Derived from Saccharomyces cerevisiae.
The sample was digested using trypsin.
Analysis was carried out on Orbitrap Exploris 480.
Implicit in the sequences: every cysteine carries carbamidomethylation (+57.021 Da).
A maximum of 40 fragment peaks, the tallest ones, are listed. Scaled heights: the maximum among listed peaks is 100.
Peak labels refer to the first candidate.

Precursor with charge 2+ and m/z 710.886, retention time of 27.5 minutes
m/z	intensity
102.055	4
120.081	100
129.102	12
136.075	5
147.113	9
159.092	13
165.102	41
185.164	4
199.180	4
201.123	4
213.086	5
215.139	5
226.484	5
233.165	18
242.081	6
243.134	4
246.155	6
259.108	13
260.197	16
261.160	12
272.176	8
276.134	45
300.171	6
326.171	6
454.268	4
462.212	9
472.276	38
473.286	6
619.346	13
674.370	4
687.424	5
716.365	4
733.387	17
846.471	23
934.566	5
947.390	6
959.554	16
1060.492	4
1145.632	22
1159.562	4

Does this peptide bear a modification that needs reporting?
No, none to report.

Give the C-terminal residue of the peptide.
It is lysine (K).

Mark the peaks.
147.11 is y1, 260.20 is y2, 472.28 is y4, 619.35 is y5, 733.39 is y6, 846.47 is y7, 959.55 is y8, 1145.63 is y9, 276.13 is b2, 462.21 is b3, 129.10 is y1-H2O, 454.27 is y4-H2O, 716.37 is y6-NH3, 259.11 is b2-NH3, 213.09 is int. PD, 272.18 is int. WL-CO, 300.17 is int. WL, 326.17 is int. PDL, 120.08 is immonium F, 159.09 is immonium W

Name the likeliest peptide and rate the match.
FQWLLNFPDLK
Confidence: 99%